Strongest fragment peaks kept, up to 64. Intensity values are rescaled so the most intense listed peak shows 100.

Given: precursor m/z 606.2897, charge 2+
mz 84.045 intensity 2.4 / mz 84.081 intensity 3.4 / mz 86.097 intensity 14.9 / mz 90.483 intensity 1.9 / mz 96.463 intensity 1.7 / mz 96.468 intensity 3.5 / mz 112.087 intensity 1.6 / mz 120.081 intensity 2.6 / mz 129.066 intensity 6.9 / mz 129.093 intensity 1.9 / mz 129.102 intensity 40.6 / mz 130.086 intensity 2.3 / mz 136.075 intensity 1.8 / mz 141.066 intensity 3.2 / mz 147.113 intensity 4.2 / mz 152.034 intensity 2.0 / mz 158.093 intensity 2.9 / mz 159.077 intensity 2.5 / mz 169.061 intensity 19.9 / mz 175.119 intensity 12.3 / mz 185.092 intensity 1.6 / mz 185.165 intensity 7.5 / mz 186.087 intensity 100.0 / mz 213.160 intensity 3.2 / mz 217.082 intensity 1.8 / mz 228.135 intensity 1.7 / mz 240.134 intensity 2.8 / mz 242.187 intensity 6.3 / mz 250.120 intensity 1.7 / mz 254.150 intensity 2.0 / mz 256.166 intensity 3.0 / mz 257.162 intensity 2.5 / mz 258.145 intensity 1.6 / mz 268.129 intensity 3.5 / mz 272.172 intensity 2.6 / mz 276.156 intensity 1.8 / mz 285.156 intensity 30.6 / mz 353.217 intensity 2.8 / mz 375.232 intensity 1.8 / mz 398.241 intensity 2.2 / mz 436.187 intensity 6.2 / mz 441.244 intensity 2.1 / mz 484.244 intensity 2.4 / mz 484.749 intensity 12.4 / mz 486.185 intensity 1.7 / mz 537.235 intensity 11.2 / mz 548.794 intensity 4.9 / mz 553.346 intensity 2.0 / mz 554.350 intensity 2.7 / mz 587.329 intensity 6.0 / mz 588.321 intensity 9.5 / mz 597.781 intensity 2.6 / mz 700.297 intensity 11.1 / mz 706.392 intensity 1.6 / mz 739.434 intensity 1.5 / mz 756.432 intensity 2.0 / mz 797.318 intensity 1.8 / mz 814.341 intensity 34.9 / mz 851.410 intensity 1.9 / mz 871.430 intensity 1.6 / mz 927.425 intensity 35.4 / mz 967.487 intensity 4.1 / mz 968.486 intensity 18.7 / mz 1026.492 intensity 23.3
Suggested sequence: GQVINYTC[Carbamidomethyl]EK, probability 99%
Molecular formula: C51H82N14O18S; Matched intensity: 73%; Bonds covered: 8 of 9; Protein's organism: Pristionchus pacificus; Precursor neutral mass: 1210.565 Da
Labelled peaks: 84.045 [E-H2O immonium]; 84.081 [K-NH3 immonium]; 86.097 [L/I immonium]; 129.102 [y1-H2O]; 130.086 [y1-NH3]; 136.075 [Y immonium]; 147.113 [y1]; 158.093 [a2]; 169.061 [b2-NH3]; 185.165 [internal VI-CO]; 186.087 [b2]; 213.160 [internal VI]; 228.135 [internal QV]; 257.162 [a3]; 258.145 [y2-H2O]; 268.129 [b3-NH3]; 276.156 [y2]; 285.156 [b3]; 398.241 [b4]; 436.187 [y3]; 537.235 [y4]; 597.781 [p-NH3++]; 700.297 [y5]; 797.318 [y6-NH3]; 814.341 [y6]; 927.425 [y7]; 1026.492 [y8]

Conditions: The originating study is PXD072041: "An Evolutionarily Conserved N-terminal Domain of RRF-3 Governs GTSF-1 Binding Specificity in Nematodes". Species listed for the study: Caenorhabditis briggsae and Pristionchus pacificus. The study tests whether the nematode GTSF-1 binds the RNA-dependent RNA polymerase RRF-3, rather than PIWI, across nematode species, and maps the binding domain. Immunoprecipitation with mass spectrometry of GTSF-1 from gravid adult lysates of C. briggsae and P. pacificus was compared with rabbit IgG control pull-downs or gtsf-1 deletion animals, with 4 biological replicates. Recorded for this sample: material: whole animals (gravid adults); genotype: wild type; treatment: IgG control (rabbit IgG); time: adult; extract: immunoprecipitation. Proteins were proteolysed with trypsin. Setup: Q Exactive Plus, HCD.